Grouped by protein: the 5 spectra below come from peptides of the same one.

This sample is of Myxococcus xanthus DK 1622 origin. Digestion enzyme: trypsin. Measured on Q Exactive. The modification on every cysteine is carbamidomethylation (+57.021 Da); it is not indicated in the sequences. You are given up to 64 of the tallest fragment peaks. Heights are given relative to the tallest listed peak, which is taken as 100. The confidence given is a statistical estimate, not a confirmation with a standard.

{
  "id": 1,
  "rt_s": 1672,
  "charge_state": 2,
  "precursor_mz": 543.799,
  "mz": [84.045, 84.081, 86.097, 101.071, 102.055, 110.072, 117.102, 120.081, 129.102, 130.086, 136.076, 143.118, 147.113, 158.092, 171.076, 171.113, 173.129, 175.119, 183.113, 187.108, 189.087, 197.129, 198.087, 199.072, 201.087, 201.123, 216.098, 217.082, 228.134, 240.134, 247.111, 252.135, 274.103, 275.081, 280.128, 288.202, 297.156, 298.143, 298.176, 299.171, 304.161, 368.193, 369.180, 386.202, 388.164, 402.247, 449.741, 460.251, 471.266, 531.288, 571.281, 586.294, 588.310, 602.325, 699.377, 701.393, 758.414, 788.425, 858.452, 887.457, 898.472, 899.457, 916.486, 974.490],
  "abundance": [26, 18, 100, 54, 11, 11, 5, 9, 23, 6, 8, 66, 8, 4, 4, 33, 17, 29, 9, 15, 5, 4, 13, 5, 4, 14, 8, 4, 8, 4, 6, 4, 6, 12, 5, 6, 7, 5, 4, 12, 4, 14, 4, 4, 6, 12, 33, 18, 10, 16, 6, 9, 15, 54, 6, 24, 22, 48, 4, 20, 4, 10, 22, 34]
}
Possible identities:
- AVQSVAENLR 99%
Peak identities: [(175.12, "y1"), (288.20, "y2"), (402.25, "y3"), (531.29, "y4"), (602.33, "y5"), (701.39, "y6"), (788.43, "y7"), (916.49, "y8"), (171.11, "b2"), (299.17, "b3"), (386.20, "b4"), (158.09, "y1-NH3"), (898.47, "y8-H2O"), (899.46, "y8-NH3"), (449.74, "y8-H2O^2"), (368.19, "b4-H2O"), (369.18, "b4-NH3"), (143.12, "a2"), (187.11, "int. SV"), (198.09, "int. QS-H2O"), (201.09, "int. AE"), (216.10, "int. QS"), (228.13, "int. VQ"), (84.05, "Imm-E-H2O"), (86.10, "Imm-L/I"), (101.07, "Imm-Q"), (102.06, "Imm-E")]
Likely also present: ISEGLQGVER (2+, m/z 544.29): b2 201.12, y2 304.16, y4 460.25, y5 588.31, y7 758.41, y8 887.46, y9 974.49

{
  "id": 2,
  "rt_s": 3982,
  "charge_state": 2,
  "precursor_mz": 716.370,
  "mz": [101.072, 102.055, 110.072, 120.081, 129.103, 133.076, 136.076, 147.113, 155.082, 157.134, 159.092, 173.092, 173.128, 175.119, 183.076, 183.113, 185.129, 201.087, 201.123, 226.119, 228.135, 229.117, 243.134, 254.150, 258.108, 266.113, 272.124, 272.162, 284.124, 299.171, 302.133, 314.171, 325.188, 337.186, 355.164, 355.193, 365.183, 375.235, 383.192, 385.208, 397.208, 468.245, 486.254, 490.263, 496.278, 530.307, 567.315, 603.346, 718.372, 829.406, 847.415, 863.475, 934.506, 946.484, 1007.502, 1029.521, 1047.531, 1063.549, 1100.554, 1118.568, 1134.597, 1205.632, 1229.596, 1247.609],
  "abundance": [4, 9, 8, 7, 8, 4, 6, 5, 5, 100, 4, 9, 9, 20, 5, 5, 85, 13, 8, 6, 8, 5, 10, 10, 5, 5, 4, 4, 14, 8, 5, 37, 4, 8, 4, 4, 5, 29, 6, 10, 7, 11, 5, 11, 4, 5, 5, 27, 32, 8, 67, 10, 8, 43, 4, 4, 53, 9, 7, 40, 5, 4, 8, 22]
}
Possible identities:
- ALEATVEDLDSLR 99%
Peak identities: [(175.12, "y1"), (375.24, "y3"), (490.26, "y4"), (603.35, "y5"), (718.37, "y6"), (847.42, "y7"), (946.48, "y8"), (1047.53, "y9"), (1118.57, "y10"), (1247.61, "y11"), (185.13, "b2"), (314.17, "b3"), (385.21, "b4"), (486.25, "b5"), (1029.52, "y9-H2O"), (1100.55, "y10-H2O"), (1229.60, "y11-H2O"), (468.25, "b5-H2O"), (567.32, "b6-H2O"), (157.13, "a2"), (155.08, "int. AT-H2O"), (173.09, "int. AT"), (173.13, "int. TV-CO"), (183.08, "int. EA-H2O"), (183.11, "int. TV-H2O"), (201.09, "int. EA"), (201.12, "int. TV"), (229.12, "int. VE"), (243.13, "int. LE"), (254.15, "int. ATV-H2O"), (272.16, "int. ATV"), (284.12, "int. EAT-H2O"), (302.13, "int. EAT"), (102.06, "Imm-E")]

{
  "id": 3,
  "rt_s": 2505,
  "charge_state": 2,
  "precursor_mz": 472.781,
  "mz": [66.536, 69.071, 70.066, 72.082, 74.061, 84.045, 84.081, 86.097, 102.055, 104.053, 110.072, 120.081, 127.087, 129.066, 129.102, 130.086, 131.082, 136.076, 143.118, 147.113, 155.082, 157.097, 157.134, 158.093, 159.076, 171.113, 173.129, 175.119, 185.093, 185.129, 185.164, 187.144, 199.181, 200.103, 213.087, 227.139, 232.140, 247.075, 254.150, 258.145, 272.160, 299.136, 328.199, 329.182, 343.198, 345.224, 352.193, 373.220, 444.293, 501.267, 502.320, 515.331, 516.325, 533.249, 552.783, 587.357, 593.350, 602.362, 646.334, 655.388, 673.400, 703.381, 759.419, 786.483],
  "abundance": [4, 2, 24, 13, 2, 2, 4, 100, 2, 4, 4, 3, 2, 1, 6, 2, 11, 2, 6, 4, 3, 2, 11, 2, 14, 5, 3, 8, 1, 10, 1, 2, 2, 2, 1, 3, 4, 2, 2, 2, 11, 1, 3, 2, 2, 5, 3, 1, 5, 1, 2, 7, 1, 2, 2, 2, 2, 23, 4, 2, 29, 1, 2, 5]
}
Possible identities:
- SAIASAVLGR 99%
Peak identities: [(175.12, "y1"), (232.14, "y2"), (345.22, "y3"), (444.29, "y4"), (515.33, "y5"), (602.36, "y6"), (673.40, "y7"), (786.48, "y8"), (159.08, "b2"), (272.16, "b3"), (343.20, "b4"), (501.27, "b6"), (158.09, "y1-NH3"), (328.20, "y3-NH3"), (655.39, "y7-H2O"), (254.15, "b3-H2O"), (131.08, "a2"), (143.12, "int. AV-CO"), (171.11, "int. AV"), (258.15, "int. SAV"), (329.18, "int. ASAV"), (72.08, "Imm-V"), (86.10, "Imm-L/I")]
Likely also present: ALILCPTR (2+, m/z 472.27): b2 185.13, y3 373.22, y4 533.25, y5 646.33, y6 759.42

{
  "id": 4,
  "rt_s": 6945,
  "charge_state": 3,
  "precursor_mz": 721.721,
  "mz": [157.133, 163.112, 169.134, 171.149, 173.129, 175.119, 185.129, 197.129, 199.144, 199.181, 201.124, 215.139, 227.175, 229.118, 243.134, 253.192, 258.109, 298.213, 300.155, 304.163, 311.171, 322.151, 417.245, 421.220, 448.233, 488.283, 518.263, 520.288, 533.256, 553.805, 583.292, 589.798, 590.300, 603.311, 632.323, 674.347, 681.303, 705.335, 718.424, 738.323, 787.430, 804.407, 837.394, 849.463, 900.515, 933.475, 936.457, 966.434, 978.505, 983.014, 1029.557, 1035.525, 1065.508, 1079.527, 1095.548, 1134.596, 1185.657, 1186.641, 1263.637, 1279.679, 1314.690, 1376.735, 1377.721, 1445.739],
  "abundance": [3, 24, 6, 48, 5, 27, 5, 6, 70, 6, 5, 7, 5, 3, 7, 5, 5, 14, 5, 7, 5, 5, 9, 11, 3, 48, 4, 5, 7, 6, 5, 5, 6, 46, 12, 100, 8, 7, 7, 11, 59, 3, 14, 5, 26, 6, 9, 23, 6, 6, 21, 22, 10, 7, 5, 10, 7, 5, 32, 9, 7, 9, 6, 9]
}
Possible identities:
- VVVPSHVMEGVELLADALER 99%
Peak identities: [(175.12, "y1"), (304.16, "y2"), (417.25, "y3"), (488.28, "y4"), (603.31, "y5"), (674.35, "y6"), (787.43, "y7"), (900.52, "y8"), (1029.56, "y9"), (1185.66, "y11"), (1314.69, "y12"), (1445.74, "y13"), (933.48, "y17^2"), (983.01, "y18^2"), (199.14, "b2"), (298.21, "b3"), (718.42, "b7"), (849.46, "b8"), (978.51, "b9"), (1035.53, "b10"), (518.26, "b10^2"), (1134.60, "b11"), (1263.64, "b12"), (632.32, "b12^2"), (1376.74, "b13"), (171.15, "a2"), (157.13, "int. LA-CO"), (169.13, "int. VP-CO"), (185.13, "int. LA"), (197.13, "int. VP"), (199.18, "int. LL-CO"), (201.12, "int. VE-CO"), (215.14, "int. EL-CO"), (227.18, "int. LL"), (229.12, "int. VE"), (243.13, "int. EL"), (258.11, "int. ADA"), (300.16, "int. LAD"), (322.15, "int. PSH"), (421.22, "int. VPSH"), (681.30, "int. PSHVME")]

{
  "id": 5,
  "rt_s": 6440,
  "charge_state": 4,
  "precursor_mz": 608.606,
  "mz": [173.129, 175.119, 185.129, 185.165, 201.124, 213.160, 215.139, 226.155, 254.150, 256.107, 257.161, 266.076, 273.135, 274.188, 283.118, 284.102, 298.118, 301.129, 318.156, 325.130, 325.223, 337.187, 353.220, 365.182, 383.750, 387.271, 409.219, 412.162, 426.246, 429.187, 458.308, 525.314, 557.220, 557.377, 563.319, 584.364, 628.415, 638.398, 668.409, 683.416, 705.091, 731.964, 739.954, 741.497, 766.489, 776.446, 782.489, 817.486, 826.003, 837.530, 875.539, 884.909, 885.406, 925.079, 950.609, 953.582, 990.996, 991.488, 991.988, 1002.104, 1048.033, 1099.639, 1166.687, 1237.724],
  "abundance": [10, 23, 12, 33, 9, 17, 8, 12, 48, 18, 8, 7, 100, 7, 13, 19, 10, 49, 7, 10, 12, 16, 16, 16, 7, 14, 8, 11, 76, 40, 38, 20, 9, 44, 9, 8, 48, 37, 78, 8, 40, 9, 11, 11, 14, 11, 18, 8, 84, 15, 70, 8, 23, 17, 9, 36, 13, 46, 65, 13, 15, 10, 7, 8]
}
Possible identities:
- NWQPGVVSTTARALLAKLVPGPR 99%
Peak identities: [(175.12, "y1"), (426.25, "y4"), (525.31, "y5"), (638.40, "y6"), (766.49, "y7"), (383.75, "y7^2"), (837.53, "y8"), (950.61, "y9"), (731.96, "y14^2"), (782.49, "y15^2"), (826.00, "y16^2"), (875.54, "y17^2"), (925.08, "y18^2"), (953.58, "y19^2"), (1002.10, "y20^2"), (668.41, "y20^3"), (301.13, "b2"), (429.19, "b3"), (409.22, "y4-NH3"), (817.49, "y16-NH3^2"), (283.12, "b2-H2O"), (284.10, "b2-NH3"), (412.16, "b3-NH3"), (273.14, "a2"), (185.13, "int. AL"), (185.17, "int. LV-CO"), (213.16, "int. LV"), (254.15, "int. PGV"), (353.22, "int. PGVV")]

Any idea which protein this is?
ATPase, AAA family (MXAN_3195, Q1D7H7).

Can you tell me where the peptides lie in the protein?
SAIASAVLGR (57-66), VVVPSHVMEGVELLADALER (235-254), ALEATVEDLDSLR (300-312), NWQPGVVSTTARALLAKLVPGPR (388-410), AVQSVAENLR (631-640).

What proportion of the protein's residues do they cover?
The peptides cover 76 of the 843 residues, i.e. 9%.